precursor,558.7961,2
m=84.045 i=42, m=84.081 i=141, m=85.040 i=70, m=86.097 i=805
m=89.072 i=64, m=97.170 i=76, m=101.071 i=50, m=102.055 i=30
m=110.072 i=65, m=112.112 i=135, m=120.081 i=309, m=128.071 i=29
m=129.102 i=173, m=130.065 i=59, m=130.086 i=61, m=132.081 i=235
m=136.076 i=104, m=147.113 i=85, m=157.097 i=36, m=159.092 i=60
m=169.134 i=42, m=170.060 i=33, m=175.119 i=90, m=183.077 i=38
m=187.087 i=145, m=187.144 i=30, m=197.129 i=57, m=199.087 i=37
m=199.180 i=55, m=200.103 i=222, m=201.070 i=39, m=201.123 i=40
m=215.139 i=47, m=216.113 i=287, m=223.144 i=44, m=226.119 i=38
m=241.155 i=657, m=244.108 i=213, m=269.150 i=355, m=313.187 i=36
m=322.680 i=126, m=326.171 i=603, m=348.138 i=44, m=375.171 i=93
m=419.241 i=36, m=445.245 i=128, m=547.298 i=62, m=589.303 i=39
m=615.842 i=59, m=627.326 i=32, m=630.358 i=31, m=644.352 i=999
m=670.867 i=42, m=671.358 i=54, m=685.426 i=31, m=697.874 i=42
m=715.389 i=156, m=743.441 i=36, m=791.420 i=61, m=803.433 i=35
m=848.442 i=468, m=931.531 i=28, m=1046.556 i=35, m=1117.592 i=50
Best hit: [+26.0157]-ELGFPGAPFR
P(correct): 85%
Calculated monoisotopic mass: 1115.5764 Da | Precursor error: +1.1 ppm | Intensity explained: 56% | Cleavages seen: 6 of 9 | Neutral mass: 1115.578 Da | Residues whose order the peaks leave open: E1-L2, G6-A7, P8-F9
Ions assigned:
m=84.045 i=42 [imm(E-H2O)], m=84.081 i=141 [none], m=85.040 i=70 [none], m=86.097 i=805 [imm(L/I)]
m=89.072 i=64 [none], m=97.170 i=76 [none], m=101.071 i=50 [none], m=102.055 i=30 [imm(E)]
m=110.072 i=65 [none], m=112.112 i=135 [none], m=120.081 i=309 [imm(F)], m=128.071 i=29 [a1+]
m=129.102 i=173 [none], m=130.065 i=59 [none], m=130.086 i=61 [none], m=132.081 i=235 [none]
m=136.076 i=104 [none], m=147.113 i=85 [none], m=157.097 i=36 [none], m=159.092 i=60 [none]
m=169.134 i=42 [none], m=170.060 i=33 [none], m=175.119 i=90 [y1+], m=183.077 i=38 [none]
m=187.087 i=145 [none], m=187.144 i=30 [none], m=197.129 i=57 [none], m=199.087 i=37 [none]
m=199.180 i=55 [none], m=200.103 i=222 [none], m=201.070 i=39 [none], m=201.123 i=40 [none]
m=215.139 i=47 [none], m=216.113 i=287 [none], m=223.144 i=44 [none], m=226.119 i=38 [int PGA]
m=241.155 i=657 [a2+], m=244.108 i=213 [none], m=269.150 i=355 [b2+], m=313.187 i=36 [none]
m=322.680 i=126 [y6++], m=326.171 i=603 [b3+], m=348.138 i=44 [none], m=375.171 i=93 [none]
m=419.241 i=36 [y3+], m=445.245 i=128 [none], m=547.298 i=62 [y5+], m=589.303 i=39 [none]
m=615.842 i=59 [none], m=627.326 i=32 [none], m=630.358 i=31 [none], m=644.352 i=999 [y6+]
m=670.867 i=42 [none], m=671.358 i=54 [none], m=685.426 i=31 [none], m=697.874 i=42 [none]
m=715.389 i=156 [none], m=743.441 i=36 [none], m=791.420 i=61 [y7+], m=803.433 i=35 [none]
m=848.442 i=468 [y8+], m=931.531 i=28 [none], m=1046.556 i=35 [none], m=1117.592 i=50 [none]

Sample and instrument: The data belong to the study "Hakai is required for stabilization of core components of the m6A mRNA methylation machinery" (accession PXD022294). The sample was taken from Drosophila melanogaster. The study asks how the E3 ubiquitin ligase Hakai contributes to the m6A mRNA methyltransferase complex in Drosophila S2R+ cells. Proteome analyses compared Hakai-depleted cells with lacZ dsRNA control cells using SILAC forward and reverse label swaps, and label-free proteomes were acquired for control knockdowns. The sample: strain: S2R+; material: cells; genotype: control knockdown (lacZ dsRNA). Proteins were proteolysed with trypsin. The measurements used Q Exactive Plus as the mass spectrometer and HCD for fragmentation.